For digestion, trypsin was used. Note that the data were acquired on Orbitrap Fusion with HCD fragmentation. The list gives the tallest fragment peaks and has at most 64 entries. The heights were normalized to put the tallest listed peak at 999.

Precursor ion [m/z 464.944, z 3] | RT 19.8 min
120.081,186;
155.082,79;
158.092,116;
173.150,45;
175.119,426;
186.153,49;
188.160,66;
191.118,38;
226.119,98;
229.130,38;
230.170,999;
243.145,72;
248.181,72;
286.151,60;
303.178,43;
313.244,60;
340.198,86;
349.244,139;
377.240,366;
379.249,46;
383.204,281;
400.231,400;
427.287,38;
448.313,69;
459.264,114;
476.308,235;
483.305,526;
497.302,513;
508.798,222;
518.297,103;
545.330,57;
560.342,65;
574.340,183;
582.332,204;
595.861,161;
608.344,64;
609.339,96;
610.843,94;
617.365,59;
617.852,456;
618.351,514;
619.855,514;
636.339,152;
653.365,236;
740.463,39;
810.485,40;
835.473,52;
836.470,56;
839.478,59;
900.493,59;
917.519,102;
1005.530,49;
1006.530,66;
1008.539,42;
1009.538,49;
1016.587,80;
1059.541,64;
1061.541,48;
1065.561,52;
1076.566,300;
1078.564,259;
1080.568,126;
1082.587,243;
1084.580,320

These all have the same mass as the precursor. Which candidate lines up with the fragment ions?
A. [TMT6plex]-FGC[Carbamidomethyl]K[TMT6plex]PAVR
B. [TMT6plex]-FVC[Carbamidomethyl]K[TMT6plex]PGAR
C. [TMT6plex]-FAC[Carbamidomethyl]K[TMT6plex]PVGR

[TMT6plex]-FVC[Carbamidomethyl]K[TMT6plex]PGAR, listed as B. b and y ions matched in the spectrum: 4 for A, 13 for B and 4 for C.

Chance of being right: 0.99
What each peak is: F immonium (120.081), y1-17 (158.092), y1 (175.119), internal PGA (226.119), y2-17 (229.130), intact tag (230.170), y3-17 (286.151), y3 (303.178), a1 (349.244), b1 (377.240), y5^2 (379.249), y4-17 (383.204), y4 (400.231), a2 (448.313), y6^2 (459.264), b2 (476.308), b4^2 (497.302), y7^2 (508.798), b6^2 (574.340), a3 (608.344), internal VC[Carbamidomethyl]K[TMT6plex] (617.365), b3 (636.339), y5-17 (740.463), y6-17 (900.493), y6 (917.519), y7 (1016.587)